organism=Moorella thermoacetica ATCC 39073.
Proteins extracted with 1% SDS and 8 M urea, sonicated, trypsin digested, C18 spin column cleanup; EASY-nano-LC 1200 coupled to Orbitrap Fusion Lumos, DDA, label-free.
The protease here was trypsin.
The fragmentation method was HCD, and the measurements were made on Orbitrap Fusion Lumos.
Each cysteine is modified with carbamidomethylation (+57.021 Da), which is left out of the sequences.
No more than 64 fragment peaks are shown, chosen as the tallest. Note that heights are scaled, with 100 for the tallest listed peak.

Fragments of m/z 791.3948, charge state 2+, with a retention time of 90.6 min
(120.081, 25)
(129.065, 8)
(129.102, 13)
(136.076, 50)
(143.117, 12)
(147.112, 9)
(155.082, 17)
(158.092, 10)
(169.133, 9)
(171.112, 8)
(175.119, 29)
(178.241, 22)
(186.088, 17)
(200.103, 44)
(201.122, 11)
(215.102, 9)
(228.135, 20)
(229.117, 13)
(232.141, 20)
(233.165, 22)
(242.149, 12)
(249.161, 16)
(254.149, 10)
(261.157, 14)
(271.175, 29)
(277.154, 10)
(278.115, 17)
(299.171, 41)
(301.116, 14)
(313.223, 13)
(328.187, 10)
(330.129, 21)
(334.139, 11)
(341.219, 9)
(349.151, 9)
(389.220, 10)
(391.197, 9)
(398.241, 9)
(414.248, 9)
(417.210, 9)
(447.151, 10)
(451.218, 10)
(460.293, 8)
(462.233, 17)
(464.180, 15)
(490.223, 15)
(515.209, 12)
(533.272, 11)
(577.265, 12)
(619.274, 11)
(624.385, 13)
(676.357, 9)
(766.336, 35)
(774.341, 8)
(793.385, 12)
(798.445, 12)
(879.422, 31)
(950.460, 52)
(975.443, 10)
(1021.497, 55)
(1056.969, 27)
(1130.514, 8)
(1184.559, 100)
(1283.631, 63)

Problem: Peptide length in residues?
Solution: 15 residues.

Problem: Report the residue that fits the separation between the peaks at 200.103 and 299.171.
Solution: The gap amounts to 99.068; the matching residue is valine (V) at residue mass 99.068.

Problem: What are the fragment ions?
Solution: y1 +R (175.119) | y2 +G (232.141) | y4 +EE (490.223) | y5 +E (619.274) | y6 +F (766.336) | y7 +L (879.422) | y8 +A (950.460) | y9 +A (1021.497) | y10 +Y (1184.559) | y11 +V (1283.631) | b2 +GA (129.065) | b3 +A (200.103) | b4 +V (299.171) | b5 +V (398.241) | y1-NH3 (158.092) | b9-H2O (798.445) | a4 (271.175) | AV-CO internal (143.117) | AV internal (171.112) | AAV internal (242.149) | AAVV internal (341.219) | F immonium (120.081) | Y immonium (136.076)

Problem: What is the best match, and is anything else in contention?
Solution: GAAVVYAALFEEEGR
Match confidence: fairly confident, 90%
Runners-up: none

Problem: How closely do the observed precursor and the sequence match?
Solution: Calculated m/z: 791.3990; error: -5.3 ppm.

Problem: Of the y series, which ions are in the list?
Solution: y1, y2, y4, y5, y6, y7, y8, y9, y10 and y11.

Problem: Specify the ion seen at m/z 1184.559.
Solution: m/z 1184.559 = y10; the last 10 residues (YAALFEEEGR), charge 1+.

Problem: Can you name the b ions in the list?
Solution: b2, b3, b4 and b5.